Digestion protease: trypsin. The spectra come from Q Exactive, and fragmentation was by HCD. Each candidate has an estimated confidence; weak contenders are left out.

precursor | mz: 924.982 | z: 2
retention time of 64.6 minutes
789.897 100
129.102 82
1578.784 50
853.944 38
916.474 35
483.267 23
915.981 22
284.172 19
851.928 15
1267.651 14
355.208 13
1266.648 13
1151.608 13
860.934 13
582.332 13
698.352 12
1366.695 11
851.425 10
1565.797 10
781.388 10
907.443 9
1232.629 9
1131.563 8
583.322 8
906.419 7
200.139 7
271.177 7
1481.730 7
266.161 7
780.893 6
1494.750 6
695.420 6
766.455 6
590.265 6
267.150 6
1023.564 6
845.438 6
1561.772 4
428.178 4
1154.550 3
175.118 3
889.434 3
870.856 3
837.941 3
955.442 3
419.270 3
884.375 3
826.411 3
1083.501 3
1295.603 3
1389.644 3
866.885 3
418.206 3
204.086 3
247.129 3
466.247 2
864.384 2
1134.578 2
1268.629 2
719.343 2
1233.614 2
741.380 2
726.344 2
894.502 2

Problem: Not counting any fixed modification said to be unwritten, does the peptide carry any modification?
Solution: No reportable modification.

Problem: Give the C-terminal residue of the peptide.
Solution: It is lysine (K).

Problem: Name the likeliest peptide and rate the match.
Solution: AAKPSQDQEQALVQAHK
Reliability: 99%

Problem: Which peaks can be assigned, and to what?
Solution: 284.17: y2, 355.21: y3, 483.27: y4, 582.33: y5, 695.42: y6, 766.46: y7, 894.50: y8, 1023.56: y9, 1151.61: y10, 1266.65: y11, 1481.73: y13, 741.38: y13++, 1578.78: y14, 789.90: y14++, 853.94: y15++, 271.18: b3, 583.32: b6, 698.35: b7, 826.41: b8, 955.44: b9, 1083.50: b10, 1154.55: b11, 1267.65: b12, 1366.70: b13, 1494.75: b14, 1565.80: b15, 851.93: b16++, 129.10: y1-H2O, 266.16: y2-H2O, 267.15: y2-NH3, 466.25: y4-NH3, 1134.58: y10-NH3, 1561.77: y14-NH3, 780.89: y14-H2O++, 781.39: y14-NH3++, 845.44: y15-NH3++, 915.98: parent-H2O++, 916.47: parent-NH3++, 200.14: AK internal, 428.18: PSQD internal

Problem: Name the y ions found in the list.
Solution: y2, y3, y4, y5, y6, y7, y8, y9, y10, y11, y13, y14 and y15.

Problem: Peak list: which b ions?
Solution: b3, b6, b7, b8, b9, b10, b11, b12, b13, b14, b15 and b16.

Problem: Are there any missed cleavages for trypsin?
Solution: Count: 0.